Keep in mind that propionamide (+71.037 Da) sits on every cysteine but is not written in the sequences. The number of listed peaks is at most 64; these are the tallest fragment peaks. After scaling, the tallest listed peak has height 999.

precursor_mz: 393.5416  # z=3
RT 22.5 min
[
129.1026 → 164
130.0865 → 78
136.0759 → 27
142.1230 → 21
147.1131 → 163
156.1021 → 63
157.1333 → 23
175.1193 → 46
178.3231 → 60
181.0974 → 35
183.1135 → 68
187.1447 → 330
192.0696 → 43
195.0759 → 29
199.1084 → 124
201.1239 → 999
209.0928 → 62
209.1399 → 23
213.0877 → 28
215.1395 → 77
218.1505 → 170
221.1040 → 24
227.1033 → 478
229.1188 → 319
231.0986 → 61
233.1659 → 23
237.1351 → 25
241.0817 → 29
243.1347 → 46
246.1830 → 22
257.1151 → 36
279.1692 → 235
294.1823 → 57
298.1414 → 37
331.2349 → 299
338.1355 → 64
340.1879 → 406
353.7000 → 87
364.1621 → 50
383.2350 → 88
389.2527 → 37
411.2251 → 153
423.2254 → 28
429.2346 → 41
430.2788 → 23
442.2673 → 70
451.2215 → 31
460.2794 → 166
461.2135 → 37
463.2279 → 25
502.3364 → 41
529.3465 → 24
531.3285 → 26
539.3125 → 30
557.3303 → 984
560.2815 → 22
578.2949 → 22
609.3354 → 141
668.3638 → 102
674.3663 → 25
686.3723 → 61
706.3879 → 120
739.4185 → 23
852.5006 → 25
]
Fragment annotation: 147.1131 y1 +K, 246.1830 y2 +V, 383.2350 y3 +H, 609.3354 y5 +PE, 706.3879 y6 +P, 353.7000 y6²⁺, 215.1395 b2 +TL, 129.1026 y1-H2O, 130.0865 y1-NH3, 187.1447 a2
Peptide: TLEEPPEHVK (prob. 99%)
Modified residues: none
Elemental formula: C52H83N13O18
Monoisotopic mass: 1177.5979 Da
Explained intensity: 17%
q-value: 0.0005
Observed mass: 1177.603 Da

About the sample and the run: The sample: organism: Arabidopsis thaliana; material: recombinant DMC1 protein purified from Escherichia coli; treatment: in vitro ubiquitination assay. Digested with trypsin. The spectra were recorded on Orbitrap Fusion Lumos.